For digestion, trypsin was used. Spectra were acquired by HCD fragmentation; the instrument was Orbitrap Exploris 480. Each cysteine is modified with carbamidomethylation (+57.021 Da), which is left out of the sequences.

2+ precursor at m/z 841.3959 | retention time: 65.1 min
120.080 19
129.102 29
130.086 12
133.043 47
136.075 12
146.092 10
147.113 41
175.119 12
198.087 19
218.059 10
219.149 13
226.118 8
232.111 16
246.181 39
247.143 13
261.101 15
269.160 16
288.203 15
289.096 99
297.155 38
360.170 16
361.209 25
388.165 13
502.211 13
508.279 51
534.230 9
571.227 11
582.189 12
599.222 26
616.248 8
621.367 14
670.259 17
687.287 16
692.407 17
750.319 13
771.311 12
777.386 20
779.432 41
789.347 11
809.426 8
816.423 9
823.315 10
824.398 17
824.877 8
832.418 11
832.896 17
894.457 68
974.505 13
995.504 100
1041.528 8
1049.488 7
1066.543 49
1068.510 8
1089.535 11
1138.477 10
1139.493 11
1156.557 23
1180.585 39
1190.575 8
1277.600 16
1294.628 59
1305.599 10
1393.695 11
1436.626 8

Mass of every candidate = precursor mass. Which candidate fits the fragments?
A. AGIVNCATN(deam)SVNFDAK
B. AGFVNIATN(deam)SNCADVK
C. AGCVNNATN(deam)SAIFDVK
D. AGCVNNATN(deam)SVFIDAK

Best fit: C

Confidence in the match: almost certain, 99%
Explained peaks:
147.113,y1
246.181,y2
361.209,y3
508.279,y4
621.367,y5
692.407,y6
779.432,y7
894.457,y8
995.504,y9
1066.543,y10
1180.585,y11
1294.628,y12
1393.695,y13
289.096,b3
388.165,b4
502.211,b5
616.248,b6
687.287,b7
1436.626,b14
129.102,y1-H2O
130.086,y1-NH3
1277.600,y12-NH3
599.222,b6-NH3
670.259,b7-NH3
771.311,b8-NH3
261.101,a3
360.170,a4
218.059,internal GC
120.080,imm. F
133.043,imm. C(cam)